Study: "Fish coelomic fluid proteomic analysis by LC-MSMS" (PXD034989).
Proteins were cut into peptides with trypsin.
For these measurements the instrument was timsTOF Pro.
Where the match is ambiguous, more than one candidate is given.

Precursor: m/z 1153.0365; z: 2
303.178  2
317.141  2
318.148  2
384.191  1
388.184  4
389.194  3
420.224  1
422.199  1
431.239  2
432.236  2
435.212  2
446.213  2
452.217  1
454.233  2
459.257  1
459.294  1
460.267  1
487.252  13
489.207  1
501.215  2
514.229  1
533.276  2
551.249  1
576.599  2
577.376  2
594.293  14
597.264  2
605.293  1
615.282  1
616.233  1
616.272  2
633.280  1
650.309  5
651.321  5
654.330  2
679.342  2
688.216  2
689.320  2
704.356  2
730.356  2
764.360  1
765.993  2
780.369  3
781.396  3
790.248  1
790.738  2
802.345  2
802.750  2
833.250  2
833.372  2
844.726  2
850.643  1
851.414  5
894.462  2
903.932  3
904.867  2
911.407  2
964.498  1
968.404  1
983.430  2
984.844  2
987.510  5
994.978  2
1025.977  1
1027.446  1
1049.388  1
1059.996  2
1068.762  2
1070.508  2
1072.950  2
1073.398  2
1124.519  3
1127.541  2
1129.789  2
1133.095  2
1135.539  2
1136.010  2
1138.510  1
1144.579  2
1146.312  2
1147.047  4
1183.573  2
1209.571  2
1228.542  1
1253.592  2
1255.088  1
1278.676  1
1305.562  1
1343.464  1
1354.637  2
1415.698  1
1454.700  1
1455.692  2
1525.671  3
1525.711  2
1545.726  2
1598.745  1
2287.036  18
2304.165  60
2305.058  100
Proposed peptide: TSQAVYGGSTTQC[+57.0215]LAWYQQR (99%)
Modified residues: carbamidomethylation on C13
Elemental formula: C99H149N29O33S
Calculated mass: 2304.0593 Da
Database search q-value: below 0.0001
From protein: Ig-like domain-containing protein (A0A8D0DB79)
Order not shown by the fragments: T1-Q3, T10-Q12, Q19-R20
Matched peaks: 303.178: y2 | 317.141: b3 | 388.184: b4 | 431.239: y3 | 459.257: a5 | 487.252: b5 | 594.293: y4 | 633.280: b6-NH3 | 650.309: b6 | 689.320: b7-H2O | 764.360: b8 | 780.369: y5 | 833.372: b9-H2O | 851.414: y6 | 964.498: y7 | 994.978: y17 2+ | 1124.519: y8 | 1454.700: y11 | 1455.692: y11 isotope | 1525.711: b15 | 1598.745: y13 | 2305.058: p